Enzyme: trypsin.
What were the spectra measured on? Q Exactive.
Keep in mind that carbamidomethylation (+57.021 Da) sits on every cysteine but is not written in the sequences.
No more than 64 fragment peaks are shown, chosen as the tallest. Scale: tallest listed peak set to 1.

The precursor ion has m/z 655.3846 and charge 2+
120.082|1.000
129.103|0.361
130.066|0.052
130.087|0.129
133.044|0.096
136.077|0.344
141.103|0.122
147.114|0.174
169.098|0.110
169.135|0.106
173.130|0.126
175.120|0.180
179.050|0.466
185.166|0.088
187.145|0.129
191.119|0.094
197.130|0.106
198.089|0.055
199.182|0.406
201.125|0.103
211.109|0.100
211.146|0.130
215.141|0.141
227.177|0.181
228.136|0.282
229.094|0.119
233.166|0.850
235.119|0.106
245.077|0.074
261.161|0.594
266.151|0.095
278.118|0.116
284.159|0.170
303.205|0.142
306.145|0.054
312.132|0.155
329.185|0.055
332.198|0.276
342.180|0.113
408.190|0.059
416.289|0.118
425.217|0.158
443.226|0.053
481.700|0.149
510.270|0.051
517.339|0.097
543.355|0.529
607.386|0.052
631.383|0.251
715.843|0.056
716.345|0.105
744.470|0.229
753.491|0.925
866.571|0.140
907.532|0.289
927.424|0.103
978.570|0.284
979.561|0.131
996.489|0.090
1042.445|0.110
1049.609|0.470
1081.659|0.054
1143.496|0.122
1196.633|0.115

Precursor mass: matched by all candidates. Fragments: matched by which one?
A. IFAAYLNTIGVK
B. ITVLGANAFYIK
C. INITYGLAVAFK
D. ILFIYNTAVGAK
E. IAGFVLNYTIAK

Final answer: A, IFAAYLNTIGVK. Matching b and y ions: 11 for A, 2 for B, 2 for C, 2 for D and 1 for E.

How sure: near certain
Peak annotations: imm F (120.082) | a2 (233.166) | b2 (261.161) | y10 (1049.609) | y1-H2O (129.103) | imm Y (136.077) | y8 (907.532) | y9 (978.570) | int LN (228.136) | b3 (332.198) | y6 (631.383) | y7 (744.470) | y1 (147.114) | y3 (303.205) | int TI (215.141) | y1-NH3 (130.087) | int TI-CO (187.145) | y4 (416.289) | int TI-H2O (197.130) | y5 (517.339) | int LNT (329.185) | int AAY (306.145)